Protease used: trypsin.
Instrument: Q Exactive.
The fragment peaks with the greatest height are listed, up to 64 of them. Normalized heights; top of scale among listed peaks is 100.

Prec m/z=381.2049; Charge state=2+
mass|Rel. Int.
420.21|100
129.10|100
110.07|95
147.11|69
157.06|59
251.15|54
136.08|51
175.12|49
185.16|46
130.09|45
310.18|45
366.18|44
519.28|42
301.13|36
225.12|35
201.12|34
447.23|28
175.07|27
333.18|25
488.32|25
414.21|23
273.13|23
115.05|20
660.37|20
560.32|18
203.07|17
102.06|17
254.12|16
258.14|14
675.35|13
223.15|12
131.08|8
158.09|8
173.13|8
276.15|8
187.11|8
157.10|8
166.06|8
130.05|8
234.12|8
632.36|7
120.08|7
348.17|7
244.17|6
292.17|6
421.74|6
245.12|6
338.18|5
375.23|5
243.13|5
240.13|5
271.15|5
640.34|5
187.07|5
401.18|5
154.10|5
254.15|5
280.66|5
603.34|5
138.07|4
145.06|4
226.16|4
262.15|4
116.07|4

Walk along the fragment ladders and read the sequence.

The neutral mass calculated from the precursor m/z 381.2049 and charge 2+ is 760.395 Da.

From the C-terminus, the y series, with water plus one proton (19.018) as its origin:
y1 147.11: +128.09 = K
y2 276.15: +129.04 = E
y3 333.18: +57.03 = G
y4 420.21: +87.03 = S
y5 519.28: +99.07 = V
y6 632.36: +113.08 = L/I
What is left from the last y ion to MH+: 129.04 = maybe E

b series, N-terminal end first, starting from the mass of a proton (1.007):
b1 130.05: +129.04 = maybe E
b2 243.13: +113.08 = L/I

What the steps support is <129.04>LVSGEK; they leave the rest open. Leu and Ile weigh the same, so both are written L.

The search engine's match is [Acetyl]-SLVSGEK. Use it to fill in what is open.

Gap 129.04 -> [Acetyl]-S (129.043)
Total: 760.397 Da calculated, 760.395 Da from the precursor.

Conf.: confident, 99%
Peak annotations: y1 at 147.11, y2 at 276.15, y3 at 333.18, y4 at 420.21, y5 at 519.28, y6 at 632.36, b1 at 130.05, b2 at 243.13, y1-H2O at 129.10, y1-NH3 at 130.09, y2-H2O at 258.14, b2-H2O at 225.12, a1 at 102.06